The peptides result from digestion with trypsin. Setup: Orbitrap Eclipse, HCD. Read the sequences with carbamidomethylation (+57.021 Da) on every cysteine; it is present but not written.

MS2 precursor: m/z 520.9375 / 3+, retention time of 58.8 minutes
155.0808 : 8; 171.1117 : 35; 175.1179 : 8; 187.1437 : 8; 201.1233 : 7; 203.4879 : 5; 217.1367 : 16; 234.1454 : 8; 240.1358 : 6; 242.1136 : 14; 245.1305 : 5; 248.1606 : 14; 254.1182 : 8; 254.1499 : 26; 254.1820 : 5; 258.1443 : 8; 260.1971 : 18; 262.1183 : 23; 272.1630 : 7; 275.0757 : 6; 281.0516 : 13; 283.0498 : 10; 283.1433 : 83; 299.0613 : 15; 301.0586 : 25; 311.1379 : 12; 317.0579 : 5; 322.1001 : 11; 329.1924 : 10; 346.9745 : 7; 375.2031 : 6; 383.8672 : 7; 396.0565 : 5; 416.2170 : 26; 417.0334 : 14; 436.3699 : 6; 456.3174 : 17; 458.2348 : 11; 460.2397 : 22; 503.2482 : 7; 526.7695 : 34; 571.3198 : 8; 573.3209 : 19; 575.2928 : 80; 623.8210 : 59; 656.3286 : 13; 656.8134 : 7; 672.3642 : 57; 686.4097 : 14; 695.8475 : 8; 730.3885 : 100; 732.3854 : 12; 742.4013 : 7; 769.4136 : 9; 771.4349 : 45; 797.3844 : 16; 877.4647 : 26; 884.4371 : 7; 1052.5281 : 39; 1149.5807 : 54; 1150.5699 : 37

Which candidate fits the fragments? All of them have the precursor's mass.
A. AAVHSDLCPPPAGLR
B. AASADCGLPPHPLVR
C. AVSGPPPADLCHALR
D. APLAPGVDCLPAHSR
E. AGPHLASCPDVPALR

(C)
Matched b and y ions stand at 1 for A, 2 for B, 12 for C, 1 for D and 1 for E.

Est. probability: 0.99
Assigned peaks: 575.2928 is y10^2+ | 623.8210 is y11^2+ | 1149.5807 is y10 | 1052.5281 is y9 | 171.1117 is b2 | 526.7695 is y9^2+ | 242.1136 is int SGP | 656.3286 is y5 | 769.4136 is y6 | 258.1443 is b3 | 175.1179 is y1 | 695.8475 is y13^2+ | 884.4371 is y7 | 240.1358 is b3-H2O